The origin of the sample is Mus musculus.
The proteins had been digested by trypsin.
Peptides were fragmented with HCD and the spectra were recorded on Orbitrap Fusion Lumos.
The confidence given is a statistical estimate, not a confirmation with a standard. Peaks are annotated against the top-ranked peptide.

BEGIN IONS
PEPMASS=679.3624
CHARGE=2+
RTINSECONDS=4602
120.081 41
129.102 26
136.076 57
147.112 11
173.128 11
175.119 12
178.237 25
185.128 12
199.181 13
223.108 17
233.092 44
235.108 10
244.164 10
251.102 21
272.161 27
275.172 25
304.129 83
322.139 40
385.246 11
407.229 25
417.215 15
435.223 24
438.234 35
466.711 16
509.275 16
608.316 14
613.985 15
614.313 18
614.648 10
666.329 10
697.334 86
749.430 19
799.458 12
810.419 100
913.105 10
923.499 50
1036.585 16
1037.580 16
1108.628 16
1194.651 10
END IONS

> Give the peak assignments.
y1 +K (147.112); y3 +GA (275.172); y4 +Y (438.234); y5 +A (509.275); y7 +GM (697.334); y8 +I (810.419); y9 +I (923.499); y10 +L (1036.585); y12 +SA (1194.651); b2 +YS (251.102); b3 +A (322.139); b4 +L (435.223); y1-H2O (129.102); b2-H2O (233.092); b3-H2O (304.129); b4-H2O (417.215); a2 (223.108); a4 (407.229); internal AL (185.128); internal AY (235.108); internal SAL (272.161); internal SALI (385.246); immonium Y (136.076); y10 isotope (1037.580)

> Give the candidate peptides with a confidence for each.
YSALIIGMAYGAK [high, 99%]

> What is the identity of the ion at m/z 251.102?
The peak at m/z 251.102 belongs to b2, i.e. the first 2 residues (YS), charge 1+.

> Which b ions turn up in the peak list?
b2, b3 and b4.

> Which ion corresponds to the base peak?
You are looking at y8 at m/z 810.419, which corresponds to the last 8 residues (IGMAYGAK), charge 1+.

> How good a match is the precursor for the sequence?
The computed m/z is 679.3629; the error is therefore -0.7 ppm.